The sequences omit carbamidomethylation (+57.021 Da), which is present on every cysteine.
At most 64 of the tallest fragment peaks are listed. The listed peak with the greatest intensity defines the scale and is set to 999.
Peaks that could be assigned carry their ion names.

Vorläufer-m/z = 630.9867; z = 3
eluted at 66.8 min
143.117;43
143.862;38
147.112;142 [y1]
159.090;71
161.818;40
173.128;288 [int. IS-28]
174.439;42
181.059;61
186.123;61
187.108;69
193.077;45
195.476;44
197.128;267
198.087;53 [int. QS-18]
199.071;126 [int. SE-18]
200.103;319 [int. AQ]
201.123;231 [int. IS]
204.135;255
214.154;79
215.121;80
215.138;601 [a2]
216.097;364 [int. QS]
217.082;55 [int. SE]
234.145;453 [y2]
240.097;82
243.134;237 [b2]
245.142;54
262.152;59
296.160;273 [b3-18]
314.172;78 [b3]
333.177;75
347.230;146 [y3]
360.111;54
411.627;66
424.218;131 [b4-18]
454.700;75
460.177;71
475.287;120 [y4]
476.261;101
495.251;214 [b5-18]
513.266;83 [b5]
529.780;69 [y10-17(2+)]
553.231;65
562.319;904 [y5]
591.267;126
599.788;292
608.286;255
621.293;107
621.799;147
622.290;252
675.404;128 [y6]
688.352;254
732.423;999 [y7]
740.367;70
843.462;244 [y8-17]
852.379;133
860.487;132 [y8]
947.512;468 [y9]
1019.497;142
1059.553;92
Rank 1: EIAQASSEQSQGISQISK (prob. 99%)
Monoisotopic mass: 1889.9330 Da | Backbone bonds with an ion: 12 of 17 | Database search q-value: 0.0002 | Precursor neutral mass: 1889.938 Da | Residues the ladder does not order: E1-I2, Q4-A5, S6-Q9

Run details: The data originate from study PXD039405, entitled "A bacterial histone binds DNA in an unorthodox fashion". Sample conditions: organism: Bdellovibrio bacteriovorus; material: cells; extract: whole cell extract; method: Q Exactive, HCD, 120 min gradient. Enzymatic digestion was performed using trypsin. Which fragmentation method? HCD.